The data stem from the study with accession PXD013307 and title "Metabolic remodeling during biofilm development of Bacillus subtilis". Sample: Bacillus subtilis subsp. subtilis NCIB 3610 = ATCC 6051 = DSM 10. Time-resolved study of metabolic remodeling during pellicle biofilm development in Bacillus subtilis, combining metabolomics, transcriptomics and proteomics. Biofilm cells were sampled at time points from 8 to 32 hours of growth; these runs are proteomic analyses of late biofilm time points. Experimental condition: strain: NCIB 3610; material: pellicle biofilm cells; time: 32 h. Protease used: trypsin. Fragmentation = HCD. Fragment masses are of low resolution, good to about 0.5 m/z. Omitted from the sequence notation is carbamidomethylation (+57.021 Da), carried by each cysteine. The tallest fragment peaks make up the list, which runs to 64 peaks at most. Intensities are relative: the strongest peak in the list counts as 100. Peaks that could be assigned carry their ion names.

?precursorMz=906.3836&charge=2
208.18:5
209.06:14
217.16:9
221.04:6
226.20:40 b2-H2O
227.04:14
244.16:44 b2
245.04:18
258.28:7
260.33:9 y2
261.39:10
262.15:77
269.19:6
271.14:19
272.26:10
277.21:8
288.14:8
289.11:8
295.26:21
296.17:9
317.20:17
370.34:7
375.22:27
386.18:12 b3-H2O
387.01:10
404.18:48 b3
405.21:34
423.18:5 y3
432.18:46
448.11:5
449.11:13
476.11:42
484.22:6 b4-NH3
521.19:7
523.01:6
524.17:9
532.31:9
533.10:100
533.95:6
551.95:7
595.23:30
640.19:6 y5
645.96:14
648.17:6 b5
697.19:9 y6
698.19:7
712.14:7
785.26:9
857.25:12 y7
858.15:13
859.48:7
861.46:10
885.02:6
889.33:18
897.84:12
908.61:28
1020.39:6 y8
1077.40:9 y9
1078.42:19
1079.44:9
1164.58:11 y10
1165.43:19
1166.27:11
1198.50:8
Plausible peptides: {"DKCPFSGYCGGCYLK": 0.99}
Modified residues: only the fixed ones; Chemical formula: C78H114N20O24S3; Precursor error: +2.7 ppm; Share of listed intensity explained: 21%; From protein: Antilisterial bacteriocin subtilosin biosynthesis protein AlbA (albA, P71011); Position in protein: 406-420; Species: Bacillus subtilis; Observed mass: 1810.753 Da; Order not shown by the fragments: D1-K2, P4-F5, G11-C12, L14-K15